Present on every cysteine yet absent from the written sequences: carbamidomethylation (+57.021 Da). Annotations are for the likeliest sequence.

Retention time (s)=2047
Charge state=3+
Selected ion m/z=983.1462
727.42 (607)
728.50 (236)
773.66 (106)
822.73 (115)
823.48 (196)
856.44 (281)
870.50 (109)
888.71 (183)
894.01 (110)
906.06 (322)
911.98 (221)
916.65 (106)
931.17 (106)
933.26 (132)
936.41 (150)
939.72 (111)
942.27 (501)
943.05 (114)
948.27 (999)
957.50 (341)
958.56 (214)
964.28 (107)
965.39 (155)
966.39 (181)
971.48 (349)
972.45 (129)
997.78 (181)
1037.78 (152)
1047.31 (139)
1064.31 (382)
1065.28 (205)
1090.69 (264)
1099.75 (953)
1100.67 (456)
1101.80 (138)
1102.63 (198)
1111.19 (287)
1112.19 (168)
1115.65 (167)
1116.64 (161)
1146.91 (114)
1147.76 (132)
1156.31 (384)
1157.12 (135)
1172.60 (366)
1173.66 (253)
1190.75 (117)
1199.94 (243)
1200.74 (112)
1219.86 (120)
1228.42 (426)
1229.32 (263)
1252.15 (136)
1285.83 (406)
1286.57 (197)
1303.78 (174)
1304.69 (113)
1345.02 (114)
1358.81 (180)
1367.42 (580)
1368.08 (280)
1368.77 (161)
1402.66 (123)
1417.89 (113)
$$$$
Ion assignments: 727.42 = y(7)+, 856.44 = y(8)+ +E, 957.50 = y(9)+ +T, 1115.65 = y(11)+ +GT, 1172.60 = y(12)+ +G, 1303.78 = y(13)+ +M, 1402.66 = y(14)+ +V, 942.27 = y(18)++, 1064.31 = y(20)++ +DE, 1099.75 = y(21)++ +A, 1156.31 = y(22)++ +I, 1228.42 = y(24)++ +GS, 1285.83 = y(25)++ +D, 1367.42 = y(26)++ +Y, 1417.89 = y(27)++ +T, 936.41 = b(9)+, 1111.19 = b(21)++, 1286.57 = y(13)-NH3+, 728.50 = y(7)+ isotope, 958.56 = y(9)+ isotope, 1173.66 = y(12)+ isotope, 1304.69 = y(13)+ isotope
Interpretation: ITYDGSIADEPHFVVMGGTTEPIAN(deam)ALK
Chance of being right: 0.80
Runners-up: n/a
Measured neutral mass: 2946.417 Da

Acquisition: The sample was obtained from Mycobacterium tuberculosis variant bovis BCG. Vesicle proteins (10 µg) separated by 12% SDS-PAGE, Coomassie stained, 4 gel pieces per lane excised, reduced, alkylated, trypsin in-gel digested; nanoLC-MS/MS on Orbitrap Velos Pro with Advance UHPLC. Experimental condition: strain: BCG; material: membrane vesicles; extract: SDS-PAGE in-gel tryptic digest. Cleavage enzyme: trypsin. Spectra from LTQ Orbitrap Velos Pro. MS2 resolution: low (0.5 m/z tolerance).